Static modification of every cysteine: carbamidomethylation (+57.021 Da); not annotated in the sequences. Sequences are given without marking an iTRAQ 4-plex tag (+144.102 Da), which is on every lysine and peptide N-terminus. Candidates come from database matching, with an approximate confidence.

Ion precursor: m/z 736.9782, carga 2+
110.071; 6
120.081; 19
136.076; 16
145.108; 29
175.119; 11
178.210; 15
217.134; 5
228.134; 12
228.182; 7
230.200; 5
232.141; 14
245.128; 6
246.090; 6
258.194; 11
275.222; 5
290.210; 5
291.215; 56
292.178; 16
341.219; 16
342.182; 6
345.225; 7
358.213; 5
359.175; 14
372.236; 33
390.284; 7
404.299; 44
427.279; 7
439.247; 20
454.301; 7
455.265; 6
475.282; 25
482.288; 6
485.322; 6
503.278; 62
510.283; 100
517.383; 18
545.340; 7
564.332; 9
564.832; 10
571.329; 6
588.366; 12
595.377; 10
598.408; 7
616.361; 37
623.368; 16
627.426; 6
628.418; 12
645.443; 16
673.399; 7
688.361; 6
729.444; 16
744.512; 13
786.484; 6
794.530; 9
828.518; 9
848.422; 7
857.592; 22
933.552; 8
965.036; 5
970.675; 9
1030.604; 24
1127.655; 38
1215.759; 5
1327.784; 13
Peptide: LNMILVQILK [99%]
Molecular formula: C63[13C]6H125N15[15N]2O15S
Calculated mass: 1471.9404 Da
Precursor mass error: +1.0 ppm
Share of listed intensity explained: 50%
Backbone bonds with an ion: 9 of 9
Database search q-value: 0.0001
Source protein: Exportin-1 (Xpo1, Q6P5F9)
Location: 130-139
Residues the ladder does not order: none
Identified fragments: 145.108 = tag ion | 228.134 = internal VQ | 230.200 = a1 | 246.090 = internal NM | 258.194 = b1 | 291.215 = y1 | 341.219 = internal LVQ | 358.213 = internal MIL | 359.175 = internal NMI | 372.236 = b2 | 404.299 = y2 | 454.301 = internal ILVQ | 475.282 = a3 | 503.278 = b3 | 517.383 = y3 | 588.366 = a4 | 616.361 = b4 | 628.418 = y4-NH3 | 645.443 = y4 | 729.444 = b5 | 744.512 = y5 | 828.518 = b6 | 857.592 = y6 | 970.675 = y7 | 1215.759 = y9

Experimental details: Taxonomy: Mus musculus. Sample details: material: sperm; itraq mix: Cmtm4 knockout and wild type. The digestion used trypsin. Source instrument: Q Exactive.